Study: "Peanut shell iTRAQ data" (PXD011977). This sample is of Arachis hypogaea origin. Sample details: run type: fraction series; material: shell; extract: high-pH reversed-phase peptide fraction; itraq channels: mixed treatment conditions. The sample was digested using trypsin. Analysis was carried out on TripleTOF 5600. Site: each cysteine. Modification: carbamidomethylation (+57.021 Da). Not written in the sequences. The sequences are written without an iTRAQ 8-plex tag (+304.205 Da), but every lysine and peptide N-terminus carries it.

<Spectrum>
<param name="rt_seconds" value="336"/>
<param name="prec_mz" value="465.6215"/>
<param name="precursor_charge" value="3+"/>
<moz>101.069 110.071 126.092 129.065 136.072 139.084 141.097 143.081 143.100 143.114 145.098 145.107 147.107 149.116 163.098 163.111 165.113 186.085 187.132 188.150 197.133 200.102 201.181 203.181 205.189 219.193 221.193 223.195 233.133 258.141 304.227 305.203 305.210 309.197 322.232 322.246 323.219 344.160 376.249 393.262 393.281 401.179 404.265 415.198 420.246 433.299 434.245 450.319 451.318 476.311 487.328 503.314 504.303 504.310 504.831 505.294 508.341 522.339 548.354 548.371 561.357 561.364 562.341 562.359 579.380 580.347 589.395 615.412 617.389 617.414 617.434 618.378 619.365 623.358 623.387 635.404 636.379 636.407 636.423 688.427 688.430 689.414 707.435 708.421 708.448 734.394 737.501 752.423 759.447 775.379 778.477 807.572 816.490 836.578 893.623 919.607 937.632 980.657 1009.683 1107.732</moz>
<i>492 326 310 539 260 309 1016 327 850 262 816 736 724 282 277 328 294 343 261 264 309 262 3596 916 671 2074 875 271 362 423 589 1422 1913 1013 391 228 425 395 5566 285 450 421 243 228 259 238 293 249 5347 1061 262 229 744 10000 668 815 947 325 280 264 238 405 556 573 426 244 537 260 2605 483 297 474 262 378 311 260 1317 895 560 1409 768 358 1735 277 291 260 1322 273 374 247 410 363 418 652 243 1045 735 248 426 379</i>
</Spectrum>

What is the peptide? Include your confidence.
AQIAAGQK
Match probability: 0.99

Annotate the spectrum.
b2 = 504.31, b1 = 376.25, y1 = 451.32, b3 = 617.39, y4 = 707.44, a2 = 476.31, y3 = 636.41, b4 = 688.43, y2-17 = 562.36, a3 = 589.40, y2 = 579.38, b6 = 816.49, y5 = 778.48, y2-18 = 561.36, AAG internal = 200.10, y3-17 = 619.37

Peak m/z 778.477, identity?
The peak at m/z 778.477 is y5: the last 5 residues (AAGQK), charge 1+.

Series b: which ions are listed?
b1, b2, b3, b4 and b6.

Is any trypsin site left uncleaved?
No, none.